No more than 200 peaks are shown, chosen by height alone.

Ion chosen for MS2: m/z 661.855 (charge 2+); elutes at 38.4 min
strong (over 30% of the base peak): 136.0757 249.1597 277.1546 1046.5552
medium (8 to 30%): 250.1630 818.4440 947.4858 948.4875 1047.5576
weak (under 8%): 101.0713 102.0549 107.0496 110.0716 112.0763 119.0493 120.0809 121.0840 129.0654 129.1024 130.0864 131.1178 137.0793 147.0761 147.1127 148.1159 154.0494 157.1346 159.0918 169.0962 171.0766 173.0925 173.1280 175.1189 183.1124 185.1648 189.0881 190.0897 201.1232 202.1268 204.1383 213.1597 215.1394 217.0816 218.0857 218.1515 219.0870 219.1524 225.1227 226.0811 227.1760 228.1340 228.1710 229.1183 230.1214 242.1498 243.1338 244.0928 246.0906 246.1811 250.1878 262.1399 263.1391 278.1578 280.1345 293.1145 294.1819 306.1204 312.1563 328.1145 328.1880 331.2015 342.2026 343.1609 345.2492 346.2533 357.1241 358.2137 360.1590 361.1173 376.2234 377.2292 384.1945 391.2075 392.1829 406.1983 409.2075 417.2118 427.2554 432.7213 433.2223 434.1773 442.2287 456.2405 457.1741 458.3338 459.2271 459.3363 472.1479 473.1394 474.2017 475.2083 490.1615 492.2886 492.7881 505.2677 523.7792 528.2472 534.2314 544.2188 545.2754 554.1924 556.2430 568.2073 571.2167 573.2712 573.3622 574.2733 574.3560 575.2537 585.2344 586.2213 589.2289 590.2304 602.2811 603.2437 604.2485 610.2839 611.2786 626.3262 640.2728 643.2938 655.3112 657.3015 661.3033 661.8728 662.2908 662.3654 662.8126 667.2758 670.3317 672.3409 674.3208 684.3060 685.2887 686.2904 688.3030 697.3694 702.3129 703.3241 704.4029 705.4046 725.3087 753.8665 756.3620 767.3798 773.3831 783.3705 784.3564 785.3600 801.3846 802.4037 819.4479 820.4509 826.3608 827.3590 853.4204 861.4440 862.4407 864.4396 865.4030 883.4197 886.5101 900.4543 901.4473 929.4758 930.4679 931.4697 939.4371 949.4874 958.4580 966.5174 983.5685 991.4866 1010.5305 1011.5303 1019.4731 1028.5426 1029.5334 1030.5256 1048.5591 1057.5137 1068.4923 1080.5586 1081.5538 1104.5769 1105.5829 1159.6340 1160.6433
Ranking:
  YIVENMDLVVK: 0.99
PTMs: none | Share of listed intensity explained: 79% | Bond coverage: 10 of 10 | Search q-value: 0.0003 | Order not shown by the fragments: none
Peak identities:
102.0549 → E immonium
129.1024 → y1-H2O
130.0864 → y1-NH3
136.0757 → Y immonium
137.0793 → Y immonium isotope
147.1127 → y1
148.1159 → y1 isotope
185.1648 → internal IV-CO
201.1232 → internal VE-CO
202.1268 → internal VE-CO isotope
213.1597 → internal IV
226.0811 → internal EN-H2O
228.1710 → y2-H2O
229.1183 → internal VE
230.1214 → internal VE isotope
244.0928 → internal EN
246.0906 → internal NM
246.1811 → y2
249.1597 → a2
250.1630 → a2 isotope
277.1546 → b2
278.1578 → b2 isotope
328.1880 → internal DLV
342.2026 → internal IVE
343.1609 → internal VEN
345.2492 → y3
346.2533 → y3 isotope
358.2137 → b3-H2O
360.1590 → internal MDL
361.1173 → internal NMD
376.2234 → b3
377.2292 → b3 isotope
427.2554 → internal DLVV
458.3338 → y4
459.2271 → internal MDLV
459.3363 → y4 isotope
474.2017 → internal VENM
475.2083 → internal VENM isotope
490.1615 → internal ENMD
505.2677 → b4
523.7792 → y9++
573.3622 → y5
602.2811 → b5-NH3
704.4029 → y6
705.4046 → y6 isotope
818.4440 → y7
819.4479 → y7 isotope
820.4509 → y7 2nd isotope
929.4758 → y8-H2O
930.4679 → y8-NH3
931.4697 → y8-NH3 isotope
947.4858 → y8
948.4875 → y8 isotope
949.4874 → y8 2nd isotope
1028.5426 → y9-H2O
1029.5334 → y9-NH3
1046.5552 → y9
1047.5576 → y9 isotope
1048.5591 → y9 2nd isotope
1159.6340 → y10
1160.6433 → y10 isotope

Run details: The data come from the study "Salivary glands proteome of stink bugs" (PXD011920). Conditions of this sample: material: salivary glands (mature females); extract: soluble protein, trypsin digest. For digestion, trypsin was used. Note that the instrument was Q Exactive Plus.